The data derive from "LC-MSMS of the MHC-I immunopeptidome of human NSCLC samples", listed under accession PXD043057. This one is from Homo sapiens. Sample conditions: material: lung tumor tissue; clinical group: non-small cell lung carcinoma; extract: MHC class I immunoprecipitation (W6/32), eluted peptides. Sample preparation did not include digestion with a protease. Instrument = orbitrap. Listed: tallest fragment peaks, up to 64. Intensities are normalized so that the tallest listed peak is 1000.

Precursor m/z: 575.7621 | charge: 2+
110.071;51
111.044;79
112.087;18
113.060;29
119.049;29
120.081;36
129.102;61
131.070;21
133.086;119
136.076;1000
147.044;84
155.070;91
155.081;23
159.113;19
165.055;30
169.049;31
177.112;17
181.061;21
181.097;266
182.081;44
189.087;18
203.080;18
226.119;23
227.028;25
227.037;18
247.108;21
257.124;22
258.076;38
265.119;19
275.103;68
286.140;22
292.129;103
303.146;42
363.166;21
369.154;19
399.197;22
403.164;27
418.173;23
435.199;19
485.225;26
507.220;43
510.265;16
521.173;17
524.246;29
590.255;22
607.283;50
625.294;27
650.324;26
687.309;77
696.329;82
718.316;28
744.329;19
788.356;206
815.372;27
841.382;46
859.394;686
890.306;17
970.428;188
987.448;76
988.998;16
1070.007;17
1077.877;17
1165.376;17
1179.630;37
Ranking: {"YQATYRDAY": "confident, 99%"}
PTMs: none
Calculated mass: 1149.5091 Da
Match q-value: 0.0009
Protein match: Proteasome subunit beta type-5 (PSMB5, P28074)
Location: 220-228
Neutral mass: 1149.510 Da
Order not shown by the fragments: R6-A8
Fragment ions:
mz,ion
112.087,Imm-R-NH3
136.076,Imm-Y
182.081,y1
247.108,internal TY-H2O
265.119,internal TY
275.103,b2-NH3
292.129,b2
363.166,b3
435.199,internal YRD
485.225,b8²⁺
507.220,y4-NH3
524.246,y4
687.309,y5
788.356,y6
841.382,y7-H2O
859.394,y7
970.428,y8-NH3
987.448,y8